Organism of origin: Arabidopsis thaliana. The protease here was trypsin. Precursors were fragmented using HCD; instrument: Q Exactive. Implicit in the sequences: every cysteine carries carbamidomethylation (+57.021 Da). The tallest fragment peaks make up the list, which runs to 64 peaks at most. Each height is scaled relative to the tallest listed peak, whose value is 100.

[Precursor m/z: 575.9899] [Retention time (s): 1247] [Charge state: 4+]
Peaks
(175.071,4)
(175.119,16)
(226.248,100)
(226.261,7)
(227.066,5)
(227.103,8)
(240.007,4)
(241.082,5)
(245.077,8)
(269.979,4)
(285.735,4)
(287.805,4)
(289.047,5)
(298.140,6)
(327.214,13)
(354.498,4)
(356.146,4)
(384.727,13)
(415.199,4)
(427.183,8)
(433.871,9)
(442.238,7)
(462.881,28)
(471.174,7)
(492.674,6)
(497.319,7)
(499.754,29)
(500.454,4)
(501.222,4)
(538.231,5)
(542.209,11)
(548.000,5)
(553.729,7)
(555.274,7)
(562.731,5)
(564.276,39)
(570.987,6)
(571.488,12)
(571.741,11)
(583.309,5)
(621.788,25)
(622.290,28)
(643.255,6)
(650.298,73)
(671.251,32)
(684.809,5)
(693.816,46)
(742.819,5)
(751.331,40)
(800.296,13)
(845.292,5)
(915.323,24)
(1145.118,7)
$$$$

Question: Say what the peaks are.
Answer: 175.119 [y1 +R] | 497.319 [y4 +PPK] | 327.214 [y5++ +R] | 384.727 [y6++ +D] | 442.238 [y7++ +D] | 499.754 [y8++ +D] | 564.276 [y9++ +E] | 621.788 [y10++ +D] | 650.298 [y11++ +G] | 433.871 [y11+++] | 693.816 [y12++ +S] | 462.881 [y12+++] | 751.331 [y13++ +D] | 501.222 [y13+++] | 298.140 [b3 +APE] | 427.183 [b4 +E] | 542.209 [b5 +D] | 671.251 [b6 +E] | 800.296 [b7 +E] | 915.323 [b8 +D] | 555.274 [y9-H2O++] | 684.809 [y12-H2O++] | 742.819 [y13-NH3++] | 643.255 [a6] | 571.488 [precursor-H2O++++] | 227.066 [internal ED-H2O] | 227.103 [internal PE] | 245.077 [internal ED] | 356.146 [internal PEE] | 471.174 [internal PEED] | 571.741 [precursor-H2O++++ M+1] | 622.290 [y10++ M+1]

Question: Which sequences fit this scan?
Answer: APEEDEEDSGDEDDDRPPKR
Assignment confidence: secure